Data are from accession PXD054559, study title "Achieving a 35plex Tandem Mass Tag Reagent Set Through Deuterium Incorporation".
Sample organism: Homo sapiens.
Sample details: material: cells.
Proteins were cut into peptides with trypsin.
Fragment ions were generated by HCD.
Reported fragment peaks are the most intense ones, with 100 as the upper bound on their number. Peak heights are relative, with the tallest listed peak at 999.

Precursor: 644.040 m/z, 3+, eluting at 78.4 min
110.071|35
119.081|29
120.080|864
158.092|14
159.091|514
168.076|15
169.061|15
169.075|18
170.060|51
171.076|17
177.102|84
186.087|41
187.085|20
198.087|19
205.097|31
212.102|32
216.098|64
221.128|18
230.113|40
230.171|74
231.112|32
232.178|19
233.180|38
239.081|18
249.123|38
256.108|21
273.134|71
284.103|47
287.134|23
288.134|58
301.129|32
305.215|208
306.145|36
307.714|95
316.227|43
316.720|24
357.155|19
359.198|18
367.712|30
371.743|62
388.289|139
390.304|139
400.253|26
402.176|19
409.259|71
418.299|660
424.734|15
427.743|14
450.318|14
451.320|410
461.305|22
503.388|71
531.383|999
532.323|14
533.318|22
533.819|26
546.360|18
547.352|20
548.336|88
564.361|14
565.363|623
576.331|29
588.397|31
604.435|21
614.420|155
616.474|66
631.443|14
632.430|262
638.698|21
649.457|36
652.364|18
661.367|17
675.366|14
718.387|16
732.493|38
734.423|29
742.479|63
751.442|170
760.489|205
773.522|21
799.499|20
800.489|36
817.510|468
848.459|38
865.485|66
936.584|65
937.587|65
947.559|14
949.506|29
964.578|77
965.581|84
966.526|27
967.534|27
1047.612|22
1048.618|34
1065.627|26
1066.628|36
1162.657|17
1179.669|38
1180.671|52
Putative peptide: [TMTpro]-LLTQGFTNWNK[TMTpro]
Reliability: high, 99%
Chemical formula: C77[13C]14H142N18[15N]4O23
Calculated mass: 1929.0969 Da
Matched intensity: 84%
Bond coverage: 10 of 10
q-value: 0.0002
Matched peaks: 451.320 y1 | 565.363 y2 | 751.442 y3 | 865.485 y4 | 966.526 y5 | 418.299 b1 | 531.383 b2 | 632.430 b3 | 760.489 b4 | 817.510 b5 | 964.578 b6 | 1065.627 b7 | 1179.669 b8 | 547.352 y2-H2O | 548.336 y2-NH3 | 734.423 y3-NH3 | 367.712 y3-NH3++ | 848.459 y4-NH3 | 424.734 y4-NH3++ | 949.506 y5-NH3 | 614.420 b3-H2O | 742.479 b4-H2O | 799.499 b5-H2O | 800.489 b5-NH3 | 947.559 b6-NH3 | 1047.612 b7-H2O | 390.304 a1 | 503.388 a2 | 604.435 a3 | 732.493 a4 | 936.584 a6 | 158.092 int QG-CO | 177.102 int GF-CO | 186.087 int QG | 198.087 int TN-H2O | 205.097 int GF | 212.102 int TQ-H2O | 216.098 int TN | 221.128 int FT-CO | 230.113 int TQ | 231.112 int FT-H2O | 249.123 int FT | 273.134 int NW-CO | 287.134 int TQG | 288.134 int GFT-H2O | 301.129 int NW | 306.145 int GFT | 402.176 int TNW | 120.080 immonium F | 159.091 immonium W | 305.215 cleaved tag | 937.587 a6 isotope | 965.581 b6 isotope | 967.534 y5 isotope | 1180.671 b8 isotope